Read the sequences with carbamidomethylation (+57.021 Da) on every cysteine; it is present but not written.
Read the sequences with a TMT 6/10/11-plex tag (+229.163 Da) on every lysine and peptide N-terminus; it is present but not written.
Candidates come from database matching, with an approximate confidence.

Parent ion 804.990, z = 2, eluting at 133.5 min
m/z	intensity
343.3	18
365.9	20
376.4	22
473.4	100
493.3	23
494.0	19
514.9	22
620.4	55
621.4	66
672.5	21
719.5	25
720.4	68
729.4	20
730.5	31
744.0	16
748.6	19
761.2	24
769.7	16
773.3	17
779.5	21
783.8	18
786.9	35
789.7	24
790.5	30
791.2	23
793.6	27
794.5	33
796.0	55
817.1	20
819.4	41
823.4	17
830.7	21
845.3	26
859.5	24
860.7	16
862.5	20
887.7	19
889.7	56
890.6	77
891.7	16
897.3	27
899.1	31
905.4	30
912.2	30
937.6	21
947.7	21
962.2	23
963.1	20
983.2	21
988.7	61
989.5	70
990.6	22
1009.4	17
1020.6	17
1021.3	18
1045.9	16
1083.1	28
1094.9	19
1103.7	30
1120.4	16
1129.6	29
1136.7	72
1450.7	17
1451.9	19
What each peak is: y1 +K 376.4, y2 +P 473.4, y3 +F 620.4, y4 +V 719.5, y5 +A 790.5, y6 +V 889.7, y7 +V 988.7, y8 +D 1103.7, b1 +L 343.3, b3 +YD 621.4, b4 +V 720.4, b5 +V 819.4, b6 +A 890.6, b7 +V 989.5, b8 +F 1136.7, prec-H2O 2+ 796.0, b6 13C 891.7, b7 13C 990.6
Candidate: LYDVVAVFPK (confident, 99%)
PTMs: only the fixed ones | Calculated monoisotopic mass: 1607.9693 Da | Matched intensity: 47% | Backbone bonds with an ion: 9 of 9 | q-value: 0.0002 | Source protein: Ribonuclease P protein subunit p30 (RPP30, P78346) | Residues: 99-108 | Protein's organism: Homo sapiens

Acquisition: The biological material was derived from Homo sapiens. The protease here was trypsin. The spectra come from Orbitrap Fusion Lumos, and fragmentation was by CID. MS2 resolution: low (0.5 m/z tolerance).